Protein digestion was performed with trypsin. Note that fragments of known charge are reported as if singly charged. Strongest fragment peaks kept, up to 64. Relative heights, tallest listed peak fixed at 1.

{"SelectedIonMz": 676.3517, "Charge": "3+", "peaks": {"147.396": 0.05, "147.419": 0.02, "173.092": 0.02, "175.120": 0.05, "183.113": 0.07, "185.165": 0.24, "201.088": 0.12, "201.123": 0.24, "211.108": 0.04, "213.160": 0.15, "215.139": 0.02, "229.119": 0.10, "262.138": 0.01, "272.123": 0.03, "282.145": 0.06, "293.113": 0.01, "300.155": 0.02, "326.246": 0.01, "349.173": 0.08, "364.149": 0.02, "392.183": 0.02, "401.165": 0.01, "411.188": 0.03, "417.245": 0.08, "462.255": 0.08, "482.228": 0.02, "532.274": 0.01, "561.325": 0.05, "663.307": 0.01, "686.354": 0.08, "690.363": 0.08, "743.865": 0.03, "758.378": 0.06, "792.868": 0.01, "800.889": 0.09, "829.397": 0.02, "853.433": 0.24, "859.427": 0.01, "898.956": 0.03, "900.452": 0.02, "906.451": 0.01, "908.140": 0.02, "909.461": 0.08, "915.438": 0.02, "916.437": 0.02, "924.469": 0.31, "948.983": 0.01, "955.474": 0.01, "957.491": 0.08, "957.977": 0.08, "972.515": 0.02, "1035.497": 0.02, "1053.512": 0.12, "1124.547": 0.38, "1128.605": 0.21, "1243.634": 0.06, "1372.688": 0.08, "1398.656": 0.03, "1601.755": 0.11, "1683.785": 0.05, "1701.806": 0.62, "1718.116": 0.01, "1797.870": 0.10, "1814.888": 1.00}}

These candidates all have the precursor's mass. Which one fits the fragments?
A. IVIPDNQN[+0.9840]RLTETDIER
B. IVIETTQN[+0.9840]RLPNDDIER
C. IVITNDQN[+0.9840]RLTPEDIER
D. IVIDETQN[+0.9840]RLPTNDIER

C fits best.

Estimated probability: 98%
Matched peaks:
* 175.12 = y(1)
* 417.25 = y(3)
* 532.27 = y(4)
* 758.38 = y(6)
* 859.43 = y(7)
* 972.52 = y(8)
* 1128.61 = y(9)
* 1243.63 = y(10)
* 686.35 = y(11)(2+)
* 743.87 = y(12)(2+)
* 800.89 = y(13)(2+)
* 1701.81 = y(14)
* 1814.89 = y(15)
* 957.49 = y(16)(2+)
* 213.16 = b(2)
* 326.25 = b(3)
* 955.47 = y(8)-NH3
* 1683.79 = y(14)-H2O
* 1797.87 = y(15)-NH3
* 898.96 = y(15)-H2O(2+)
* 948.98 = y(16)-NH3(2+)
* 853.43 = b(15)-H2O(2+)
* 185.17 = a(2)
* 201.12 = int DI-CO
* 215.14 = int IT
* 229.12 = int DI